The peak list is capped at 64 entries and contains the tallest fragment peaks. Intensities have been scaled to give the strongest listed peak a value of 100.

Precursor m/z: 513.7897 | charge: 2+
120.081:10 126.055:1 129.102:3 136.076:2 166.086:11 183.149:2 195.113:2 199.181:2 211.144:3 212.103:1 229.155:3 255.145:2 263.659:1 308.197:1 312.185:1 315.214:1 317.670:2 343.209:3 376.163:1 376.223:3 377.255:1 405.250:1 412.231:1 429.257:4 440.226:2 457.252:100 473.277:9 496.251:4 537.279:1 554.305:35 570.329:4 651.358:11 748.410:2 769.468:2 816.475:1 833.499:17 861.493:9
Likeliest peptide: RSVNPPPLF
Confidence in the match: 0.99
Chemical formula: C48H75N13O12; Explained intensity: 90%; Backbone bonds with an ion: 6 of 8; Observed mass: 1025.565 Da; Order taken from the database: R1-V3
Assigned peaks:
* 457.252 = b4
* 554.305 = b5
* 833.499 = a8
* 166.086 = y1
* 651.358 = b6
* 120.081 = immonium F
* 861.493 = b8
* 473.277 = y4
* 429.257 = a4
* 570.329 = y5
* 376.223 = y3
* 211.144 = int(PL)
* 343.209 = b3
* 748.410 = b7
* 440.226 = b4-NH3
* 317.670 = b6-NH3++
* 183.149 = int(PL-CO)
* 195.113 = int(PP)
* 212.103 = int(NP)
* 405.250 = int(PPPL)
* 315.214 = a3
* 308.197 = int(PPL)
* 537.279 = b5-NH3

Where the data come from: The sample material stems from Caenorhabditis elegans. Experimental condition: strain: syp-4::ha(ie29); gfp::cosa-1(meIs8); genotype: HA-tagged SYP-4, GFP-tagged COSA-1; material: meiotic nuclei from germline; time: young adult (48 hours after L1); medium: peptone-enriched nematode growth medium with E. coli OP50; treatment: bait: anti-HA antibody (SYP-4::HA); extract: anti-HA immunoprecipitation, in-gel digestion. Digested with chymotrypsin.